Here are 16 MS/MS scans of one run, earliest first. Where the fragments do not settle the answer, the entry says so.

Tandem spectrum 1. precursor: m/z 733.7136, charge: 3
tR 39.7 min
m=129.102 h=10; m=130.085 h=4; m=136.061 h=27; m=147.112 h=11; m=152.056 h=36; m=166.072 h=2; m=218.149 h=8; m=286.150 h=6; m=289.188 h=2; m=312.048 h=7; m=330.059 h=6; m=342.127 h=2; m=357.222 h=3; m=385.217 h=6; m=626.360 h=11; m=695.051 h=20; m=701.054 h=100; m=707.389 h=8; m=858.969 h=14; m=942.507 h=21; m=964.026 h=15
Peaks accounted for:
129.102	y(1)-H2O
130.085	y(1)-NH3
147.112	y(1)
218.149	y(2)
286.150	b(2)
289.188	y(3)
357.222	a(3)
385.217	b(3)
626.360	y(13)++
701.054	prec-H3PO4+++
858.969	y(18)-H3PO4++
942.507	b(19)-H3PO4++
Best hit: ERVPS(+79.97)VAEAPQLRPAGTAAAK
Match probability: 0.80
Other candidates: ERVPSVAEAPQLRPAGT(+79.97)AAAK (0.05)
Localization is not certain.

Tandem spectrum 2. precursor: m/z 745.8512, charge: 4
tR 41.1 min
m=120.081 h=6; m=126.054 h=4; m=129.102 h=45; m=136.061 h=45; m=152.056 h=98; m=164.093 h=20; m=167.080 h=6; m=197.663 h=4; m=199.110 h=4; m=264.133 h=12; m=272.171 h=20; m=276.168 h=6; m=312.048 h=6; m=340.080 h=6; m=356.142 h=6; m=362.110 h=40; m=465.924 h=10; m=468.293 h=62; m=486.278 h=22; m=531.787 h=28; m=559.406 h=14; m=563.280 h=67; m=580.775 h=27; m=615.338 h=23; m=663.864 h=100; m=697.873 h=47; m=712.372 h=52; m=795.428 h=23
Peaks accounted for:
120.081	immonium F
272.171	y(2)
276.168	int(FK)
356.142	int(PEE)
362.110	int(PPS(+79.97))
468.293	y(4)
563.280	y(15)+++
615.338	y(11)++
663.864	y(12)++
795.428	y(15)-H3PO4++
Best hit: AFKPEETSSNSDPPS(+79.97)PPVLNNSHPVPR
Match probability: 0.50

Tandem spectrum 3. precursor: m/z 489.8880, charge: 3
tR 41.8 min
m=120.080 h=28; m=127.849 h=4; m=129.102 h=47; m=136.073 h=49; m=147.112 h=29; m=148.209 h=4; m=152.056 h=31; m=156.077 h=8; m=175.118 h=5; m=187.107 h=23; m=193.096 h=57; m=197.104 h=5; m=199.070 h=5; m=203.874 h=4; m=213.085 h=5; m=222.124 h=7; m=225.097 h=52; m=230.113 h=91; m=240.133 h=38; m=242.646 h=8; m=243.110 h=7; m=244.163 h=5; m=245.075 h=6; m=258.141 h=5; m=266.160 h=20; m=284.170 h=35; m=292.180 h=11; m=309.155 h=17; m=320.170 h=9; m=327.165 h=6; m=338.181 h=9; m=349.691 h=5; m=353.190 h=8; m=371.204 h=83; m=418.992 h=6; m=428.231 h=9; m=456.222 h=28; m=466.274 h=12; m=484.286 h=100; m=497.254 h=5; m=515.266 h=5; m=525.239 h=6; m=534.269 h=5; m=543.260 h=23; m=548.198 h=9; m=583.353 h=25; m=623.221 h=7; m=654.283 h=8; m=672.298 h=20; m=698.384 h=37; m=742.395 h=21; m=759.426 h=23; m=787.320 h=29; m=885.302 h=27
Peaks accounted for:
120.080	immonium F
129.102	y(1)-H2O
147.112	y(1)
197.104	int(SH-CO)
222.124	b(2)-H2O
225.097	int(SH)
240.133	b(2)
242.646	y(4)++
245.075	int(ED)
266.160	y(2)-H2O
284.170	y(2)
292.180	y(5)++
309.155	b(3)-H3PO4
320.170	int(ISH-H2O)
338.181	int(ISH)
349.691	y(6)++
353.190	y(3)-H2O
371.204	y(3)
456.222	b(4)-H3PO4
466.274	y(4)-H2O
484.286	y(4)
543.260	b(5)-H3PO4
583.353	y(5)
623.221	b(5)-H2O
672.298	b(6)-H3PO4
698.384	y(6)
787.320	b(7)-H3PO4
885.302	b(7)
Best hit: (-17.03)-QKS(+79.97)FSEDVISHK
Match probability: 0.50
Other candidates: (-17.03)-QKSFS(+79.97)EDVISHK (0.50)
Localization is not certain.

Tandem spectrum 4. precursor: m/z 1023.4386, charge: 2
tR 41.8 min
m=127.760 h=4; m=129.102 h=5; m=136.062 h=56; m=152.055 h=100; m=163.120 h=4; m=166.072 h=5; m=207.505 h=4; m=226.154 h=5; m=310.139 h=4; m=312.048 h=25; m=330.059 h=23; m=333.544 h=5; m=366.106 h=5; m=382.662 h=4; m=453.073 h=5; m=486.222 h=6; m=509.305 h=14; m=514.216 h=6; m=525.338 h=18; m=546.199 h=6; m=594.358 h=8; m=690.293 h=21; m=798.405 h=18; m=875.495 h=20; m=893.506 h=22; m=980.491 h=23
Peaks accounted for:
226.154	b(2)
525.338	b(5)
594.358	b(6)-H3PO4
690.293	y(7)
893.506	b(9)-H3PO4
Best hit: KPVTVS(+79.97)PTTPTS(+79.97)PTEGEAS
Match probability: 0.50
Other candidates: KPVTVSPTT(+79.97)PTS(+79.97)PTEGEAS (0.20); KPVTVS(+79.97)PTTPT(+79.97)SPTEGEAS (0.05); KPVTVSPT(+79.97)TPTS(+79.97)PTEGEAS (0.05)
Localization is not certain.

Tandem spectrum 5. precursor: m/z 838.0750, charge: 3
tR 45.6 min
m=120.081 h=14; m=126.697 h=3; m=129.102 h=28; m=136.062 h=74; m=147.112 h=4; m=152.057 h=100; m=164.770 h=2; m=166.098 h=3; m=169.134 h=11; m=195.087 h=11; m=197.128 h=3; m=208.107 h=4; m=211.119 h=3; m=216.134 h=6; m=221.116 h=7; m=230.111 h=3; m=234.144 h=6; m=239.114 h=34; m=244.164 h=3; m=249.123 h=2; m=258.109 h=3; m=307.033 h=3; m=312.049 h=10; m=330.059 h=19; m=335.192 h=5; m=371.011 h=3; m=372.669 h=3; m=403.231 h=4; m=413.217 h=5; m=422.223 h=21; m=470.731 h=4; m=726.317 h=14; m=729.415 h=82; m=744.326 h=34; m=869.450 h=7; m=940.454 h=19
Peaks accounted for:
120.081	immonium F
129.102	y(1)-H2O
147.112	y(1)
169.134	int(PV-CO)
197.128	int(PV)
211.119	a(2)
216.134	y(2)-H2O
230.111	int(EQ-CO)
234.144	y(2)
239.114	b(2)
249.123	int(TF)
258.109	int(EQ)
335.192	y(3)
372.669	b(6)++
422.223	y(4)
470.731	b(8)++
726.317	b(6)-H2O
729.415	y(7)
744.326	b(6)
940.454	b(8)
Best hit: HTTFEQPVFSVSKQS(+79.97)PPISTSK
Match probability: 0.70
Other candidates: HTTFEQPVFSVS(+79.97)KQSPPISTSK (0.10); HTTFEQPVFS(+79.97)VSKQSPPISTSK (0.05)
Localization is not certain.

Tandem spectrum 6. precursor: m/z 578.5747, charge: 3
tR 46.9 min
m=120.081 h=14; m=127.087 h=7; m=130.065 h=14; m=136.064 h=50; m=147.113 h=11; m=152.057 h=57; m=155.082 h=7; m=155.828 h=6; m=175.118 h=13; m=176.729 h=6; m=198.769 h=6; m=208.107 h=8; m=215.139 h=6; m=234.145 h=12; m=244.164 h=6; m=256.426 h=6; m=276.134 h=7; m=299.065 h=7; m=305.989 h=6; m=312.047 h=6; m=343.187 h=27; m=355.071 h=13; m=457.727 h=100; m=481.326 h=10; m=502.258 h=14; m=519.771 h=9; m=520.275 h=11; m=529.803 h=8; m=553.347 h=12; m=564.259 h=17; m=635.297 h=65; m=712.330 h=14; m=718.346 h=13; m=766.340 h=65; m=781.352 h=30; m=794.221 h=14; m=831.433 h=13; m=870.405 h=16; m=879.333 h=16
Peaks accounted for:
147.113	y(1)
234.145	y(2)
343.187	b(2)
564.259	y(5)
635.297	y(6)
712.330	b(6)-H3PO4
766.340	y(7)
870.405	b(8)-H3PO4
879.333	b(7)-H2O
Best hit: RWS(+79.97)WGGSAMANSESK
Match probability: 0.98
Mods: phosphorylation on S3 | Elemental formula: C70H105N22O26PS

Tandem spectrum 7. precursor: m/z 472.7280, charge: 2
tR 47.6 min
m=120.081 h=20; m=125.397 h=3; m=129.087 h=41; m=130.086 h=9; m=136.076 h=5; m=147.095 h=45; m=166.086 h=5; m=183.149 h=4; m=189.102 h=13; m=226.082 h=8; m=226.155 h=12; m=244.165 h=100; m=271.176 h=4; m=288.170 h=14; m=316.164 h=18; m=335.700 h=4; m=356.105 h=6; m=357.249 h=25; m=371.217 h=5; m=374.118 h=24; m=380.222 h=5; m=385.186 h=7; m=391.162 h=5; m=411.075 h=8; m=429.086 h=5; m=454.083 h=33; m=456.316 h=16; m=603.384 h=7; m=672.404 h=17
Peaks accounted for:
120.081	immonium F
130.086	y(1)-NH3
226.155	y(2)-H2O
244.165	y(2)
357.249	y(3)
380.222	y(7)-H3PO4++
391.162	b(4)-H3PO4
456.316	y(4)
603.384	y(5)
672.404	y(6)-H3PO4
Best hit: SSS(+79.97)FVLPK
Match probability: 0.80
Other candidates: SS(+79.97)SFVLPK (0.10); S(+79.97)SSFVLPK (0.05)
Localization is not certain.

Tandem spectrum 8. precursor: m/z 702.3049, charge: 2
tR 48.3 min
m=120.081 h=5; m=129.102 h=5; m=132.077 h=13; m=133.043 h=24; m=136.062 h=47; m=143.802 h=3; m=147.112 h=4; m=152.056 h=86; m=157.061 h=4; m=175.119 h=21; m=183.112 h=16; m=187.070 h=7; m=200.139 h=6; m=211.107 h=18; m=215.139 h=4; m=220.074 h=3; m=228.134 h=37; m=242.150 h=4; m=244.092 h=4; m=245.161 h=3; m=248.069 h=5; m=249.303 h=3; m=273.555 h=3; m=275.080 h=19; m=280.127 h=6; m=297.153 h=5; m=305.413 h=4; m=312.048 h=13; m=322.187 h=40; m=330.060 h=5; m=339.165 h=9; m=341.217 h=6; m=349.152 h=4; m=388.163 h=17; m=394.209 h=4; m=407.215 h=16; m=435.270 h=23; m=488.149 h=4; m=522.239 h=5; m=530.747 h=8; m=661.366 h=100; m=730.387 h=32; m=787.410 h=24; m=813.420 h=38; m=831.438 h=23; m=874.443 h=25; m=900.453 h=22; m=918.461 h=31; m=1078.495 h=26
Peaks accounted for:
120.081	immonium F
133.043	immonium C(cam)
175.119	y(1)
200.139	a(2)
211.107	b(2)-NH3
220.074	int(C(+57.02)S-CO)
228.134	b(2)
248.069	int(C(+57.02)S)
275.080	int(NC(+57.02))
322.187	y(2)
388.163	b(3)
435.270	y(3)
661.366	y(5)
730.387	y(6)-H3PO4
831.438	y(7)-H3PO4
918.461	y(8)-H3PO4
1078.495	y(9)-H3PO4
Best hit: LNC(+57.02)STS(+79.97)PEIFR
Match probability: 0.98
Mods: carbamidomethylation on C3 and phosphorylation on S6 | Elemental formula: C56H91N16O22PS

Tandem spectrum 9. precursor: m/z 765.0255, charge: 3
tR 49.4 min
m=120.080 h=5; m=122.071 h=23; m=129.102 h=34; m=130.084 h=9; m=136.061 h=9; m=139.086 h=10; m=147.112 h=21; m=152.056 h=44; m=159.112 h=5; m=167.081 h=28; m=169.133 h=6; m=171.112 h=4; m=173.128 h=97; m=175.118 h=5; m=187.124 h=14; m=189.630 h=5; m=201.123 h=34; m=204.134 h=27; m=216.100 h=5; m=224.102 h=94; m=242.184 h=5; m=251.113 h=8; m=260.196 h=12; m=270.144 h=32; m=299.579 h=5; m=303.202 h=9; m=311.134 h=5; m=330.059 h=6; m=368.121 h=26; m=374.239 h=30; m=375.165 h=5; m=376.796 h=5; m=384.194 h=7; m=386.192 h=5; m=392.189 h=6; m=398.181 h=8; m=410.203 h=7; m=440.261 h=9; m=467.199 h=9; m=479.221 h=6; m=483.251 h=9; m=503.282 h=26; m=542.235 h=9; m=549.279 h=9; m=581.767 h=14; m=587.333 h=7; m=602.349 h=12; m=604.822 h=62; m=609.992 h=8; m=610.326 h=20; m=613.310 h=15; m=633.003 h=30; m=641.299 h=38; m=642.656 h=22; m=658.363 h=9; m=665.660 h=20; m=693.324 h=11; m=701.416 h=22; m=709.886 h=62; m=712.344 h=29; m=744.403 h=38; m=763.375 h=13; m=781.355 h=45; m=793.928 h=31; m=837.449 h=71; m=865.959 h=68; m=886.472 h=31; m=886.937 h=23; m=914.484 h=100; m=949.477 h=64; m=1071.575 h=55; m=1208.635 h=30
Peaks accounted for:
129.102	y(1)-H2O
130.084	y(1)-NH3
147.112	y(1)
173.128	a(2)
201.123	b(2)
242.184	y(2)-H2O
260.196	y(2)
270.144	b(3)-H3PO4
368.121	b(3)
374.239	y(3)
503.282	y(4)
602.349	y(5)
604.822	y(11)++
642.656	y(18)+++
701.416	y(6)
709.886	y(13)++
744.403	y(14)-H3PO4++
793.928	y(15)-H3PO4++
837.449	y(16)-H3PO4++
865.959	y(17)-H3PO4++
914.484	y(18)-H3PO4++
1071.575	y(10)
1208.635	y(11)
Best hit: TVS(+79.97)PGSVS(+79.97)PIHGQGQVVENLK
Match probability: 0.98
Mods: phosphorylation on S3 and phosphorylation on S8 | Elemental formula: C92H155N27O37P2
Likely also present: VPTANVSVVDLTC(+57.02)R (2+), giving y(1) 175.118, b(5) 483.251, y(4) 549.279, y(6) 763.375, y(8) 949.477

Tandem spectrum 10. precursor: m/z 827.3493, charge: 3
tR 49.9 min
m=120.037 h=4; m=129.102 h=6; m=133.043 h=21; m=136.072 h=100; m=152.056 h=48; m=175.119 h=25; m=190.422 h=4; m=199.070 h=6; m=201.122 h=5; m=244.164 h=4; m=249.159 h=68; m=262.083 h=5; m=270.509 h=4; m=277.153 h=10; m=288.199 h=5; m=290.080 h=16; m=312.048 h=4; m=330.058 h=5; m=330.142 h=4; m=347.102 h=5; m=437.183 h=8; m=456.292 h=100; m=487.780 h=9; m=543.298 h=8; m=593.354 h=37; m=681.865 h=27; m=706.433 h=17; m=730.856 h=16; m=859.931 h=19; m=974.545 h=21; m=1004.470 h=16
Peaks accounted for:
133.043	immonium C(cam)
175.119	y(1)
249.159	a(2)
262.083	int(C(+57.02)E-CO)
277.153	b(2)
288.199	y(2)
290.080	int(C(+57.02)E)
347.102	int(C(+57.02)EG)
437.183	b(3)
456.292	y(4)
487.780	y(9)-H3PO4++
593.354	y(5)
681.865	y(12)-H3PO4++
706.433	y(6)
730.856	y(12)++
974.545	y(9)-H3PO4
Best hit: YLC(+57.02)EGTES(+79.97)PYQT(+79.97)GQLHPAIR
Match probability: 0.75
Other candidates: YLC(+57.02)EGT(+79.97)ESPYQT(+79.97)GQLHPAIR (0.15)
Localization is not certain.

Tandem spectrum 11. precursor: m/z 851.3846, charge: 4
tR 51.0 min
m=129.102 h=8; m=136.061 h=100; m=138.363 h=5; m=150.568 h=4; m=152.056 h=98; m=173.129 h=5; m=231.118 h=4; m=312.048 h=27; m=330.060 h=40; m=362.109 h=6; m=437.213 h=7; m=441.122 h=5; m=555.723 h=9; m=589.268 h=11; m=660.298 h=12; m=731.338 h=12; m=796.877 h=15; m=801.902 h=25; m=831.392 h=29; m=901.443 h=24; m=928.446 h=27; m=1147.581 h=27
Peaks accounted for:
129.102	b(2)++
362.109	int(PPS(+79.97))
589.268	y(7)
660.298	y(8)
731.338	y(9)
796.877	y(17)++
831.392	y(18)-H3PO4++
901.443	y(11)
928.446	y(20)-H3PO4++
Best hit: KKGDGVLDS(+79.97)PDSGLPPS(+79.97)PSPSHWGLAAGGGGGER
Match probability: 0.45
Other candidates: KKGDGVLDSPDS(+79.97)GLPPS(+79.97)PSPSHWGLAAGGGGGER (0.10)
Localization is not certain.

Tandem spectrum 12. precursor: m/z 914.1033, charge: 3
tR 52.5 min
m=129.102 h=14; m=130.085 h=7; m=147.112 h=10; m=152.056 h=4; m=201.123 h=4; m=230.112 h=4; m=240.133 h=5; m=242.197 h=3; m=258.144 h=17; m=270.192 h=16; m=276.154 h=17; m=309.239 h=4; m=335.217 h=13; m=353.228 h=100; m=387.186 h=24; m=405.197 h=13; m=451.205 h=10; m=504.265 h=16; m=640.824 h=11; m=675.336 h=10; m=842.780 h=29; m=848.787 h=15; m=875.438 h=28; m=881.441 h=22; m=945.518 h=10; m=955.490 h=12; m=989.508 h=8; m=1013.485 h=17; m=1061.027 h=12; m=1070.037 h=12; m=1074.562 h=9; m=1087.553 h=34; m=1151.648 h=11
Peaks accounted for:
129.102	y(1)-H2O
130.085	y(1)-NH3
147.112	y(1)
201.123	int(LS)
230.112	int(QT)
242.197	a(2)
258.144	y(2)-H2O
270.192	b(2)
276.154	y(2)
353.228	b(3)-H3PO4
387.186	y(3)-H2O
405.197	y(3)
451.205	b(3)
504.265	y(4)
640.824	y(11)-H3PO4++
881.441	prec-H3PO4+++
945.518	y(8)
989.508	b(8)
1013.485	b(18)-H3PO4++
1070.037	b(19)-H3PO4++
1074.562	y(9)
Best hit: RIT(+79.97)PLSLQTQGSS(+79.97)HETLNIVEEK
Match probability: 0.55
Other candidates: RIT(+79.97)PLSLQTQGS(+79.97)SHETLNIVEEK (0.25); RIT(+79.97)PLSLQT(+79.97)QGSSHETLNIVEEK (0.10)
Localization is not certain.

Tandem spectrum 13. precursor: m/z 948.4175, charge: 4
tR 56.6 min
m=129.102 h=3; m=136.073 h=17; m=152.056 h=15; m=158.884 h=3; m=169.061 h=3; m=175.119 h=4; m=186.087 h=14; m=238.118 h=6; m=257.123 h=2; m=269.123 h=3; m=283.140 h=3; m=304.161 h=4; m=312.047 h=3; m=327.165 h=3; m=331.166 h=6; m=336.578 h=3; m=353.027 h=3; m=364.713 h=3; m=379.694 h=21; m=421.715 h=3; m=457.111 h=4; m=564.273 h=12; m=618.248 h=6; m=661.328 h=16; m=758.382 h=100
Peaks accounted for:
169.061	b(2)-NH3
175.119	y(1)
186.087	b(2)
257.123	int(AGQ)
269.123	int(PGN)
283.140	b(3)
304.161	y(2)
327.165	int(PSAA)
331.166	y(5)++
379.694	y(6)++
564.273	y(4)
618.248	int(PGNAYD)
661.328	y(5)
758.382	y(6)
Best hit: GQPGNAYDGAGQPSAAYLSM(+15.99)SQGAVANANST(+79.97)PPPYER
Match probability: 0.15
Other candidates: GQPGNAYDGAGQPSAAYLSM(+15.99)SQGAVANANS(+79.97)TPPPYER (0.10); GQPGNAYDGAGQPS(+79.97)AAYLSM(+15.99)SQGAVANANSTPPPYER (0.05); GQPGNAYDGAGQPSAAYLS(+79.97)M(+15.99)SQGAVANANSTPPPYER (0.05)
Localization is not certain.

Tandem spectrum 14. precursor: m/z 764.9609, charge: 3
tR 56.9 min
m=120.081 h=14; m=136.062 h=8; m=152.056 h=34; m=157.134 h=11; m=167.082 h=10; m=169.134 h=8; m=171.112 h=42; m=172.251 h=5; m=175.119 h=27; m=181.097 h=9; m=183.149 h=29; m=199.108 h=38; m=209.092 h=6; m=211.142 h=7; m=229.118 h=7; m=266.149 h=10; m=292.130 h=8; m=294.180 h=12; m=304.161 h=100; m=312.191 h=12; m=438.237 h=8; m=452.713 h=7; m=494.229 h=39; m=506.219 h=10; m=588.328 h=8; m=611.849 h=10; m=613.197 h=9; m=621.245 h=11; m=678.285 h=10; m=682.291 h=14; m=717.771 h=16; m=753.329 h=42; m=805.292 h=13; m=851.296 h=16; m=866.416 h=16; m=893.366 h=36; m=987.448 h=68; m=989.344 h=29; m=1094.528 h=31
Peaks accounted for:
120.081	immonium F
171.112	a(2)
175.119	y(1)
181.097	b(2)-H2O
183.149	int(PL-CO)
199.108	b(2)
211.142	int(PL)
294.180	b(3)-H2O
304.161	y(2)
312.191	b(3)
506.219	y(4)
621.245	y(5)
805.292	y(7)-H3PO4
Best hit: TPLSFTNPLHS(+79.97)DDS(+79.97)DSDER
Match probability: 0.80
Other candidates: TPLSFT(+79.97)NPLHSDDS(+79.97)DSDER (0.05)
Localization is not certain.

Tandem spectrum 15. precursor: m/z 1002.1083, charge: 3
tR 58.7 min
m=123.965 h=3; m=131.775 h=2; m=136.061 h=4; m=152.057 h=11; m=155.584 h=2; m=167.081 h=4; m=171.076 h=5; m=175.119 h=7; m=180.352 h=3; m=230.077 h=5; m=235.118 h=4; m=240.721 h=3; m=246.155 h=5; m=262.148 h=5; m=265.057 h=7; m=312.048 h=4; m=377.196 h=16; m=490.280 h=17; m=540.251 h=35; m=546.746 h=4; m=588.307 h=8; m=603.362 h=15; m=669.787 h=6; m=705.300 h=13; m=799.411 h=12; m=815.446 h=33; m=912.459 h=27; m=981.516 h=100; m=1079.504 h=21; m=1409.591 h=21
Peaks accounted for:
175.119	y(1)
230.077	int(GGD)
235.118	int(PH)
246.155	y(2)
265.057	int(PS(+79.97))
377.196	y(3)
490.280	y(4)
540.251	y(9)++
603.362	y(5)
669.787	b(13)++
705.300	b(14)++
815.446	y(7)
981.516	y(9)-H3PO4
1079.504	y(9)
1409.591	b(14)
Best hit: DMPHPLAGSSSEEAVGGDSTPS(+79.97)PDLLMAR
Match probability: 0.90
Mods: phosphorylation on S22 | Elemental formula: C121H195N34O49PS2

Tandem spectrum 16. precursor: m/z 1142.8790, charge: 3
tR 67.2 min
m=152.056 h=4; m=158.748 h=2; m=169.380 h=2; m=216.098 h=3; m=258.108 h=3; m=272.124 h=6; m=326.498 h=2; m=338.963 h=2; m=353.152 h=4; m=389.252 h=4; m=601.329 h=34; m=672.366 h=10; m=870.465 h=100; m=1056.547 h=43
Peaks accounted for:
216.098	int(NT)
258.108	int(QE)
272.124	int(EAA)
353.152	b(3)
389.252	y(3)
601.329	y(5)
672.366	y(6)
870.465	y(8)
1056.547	y(9)
Best hit: HNTPSLLEAALTQEAST(+79.97)PDSQVWPTAPDITR
Match probability: 0.20
Other candidates: HNTPS(+79.97)LLEAALTQEASTPDSQVWPTAPDITR (0.15); HNTPSLLEAALTQEASTPDS(+79.97)QVWPTAPDITR (0.10); HNTPSLLEAALTQEAS(+79.97)TPDSQVWPTAPDITR (0.10)
Localization is not certain.

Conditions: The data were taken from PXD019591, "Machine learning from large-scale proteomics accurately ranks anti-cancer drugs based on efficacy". Sample species: Homo sapiens. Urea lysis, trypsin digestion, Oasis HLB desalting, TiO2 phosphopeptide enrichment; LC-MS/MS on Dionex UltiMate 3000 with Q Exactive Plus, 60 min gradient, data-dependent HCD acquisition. Conditions of this sample: material: cancer cell line. Cleavage enzyme: trypsin. Run on Q Exactive Plus.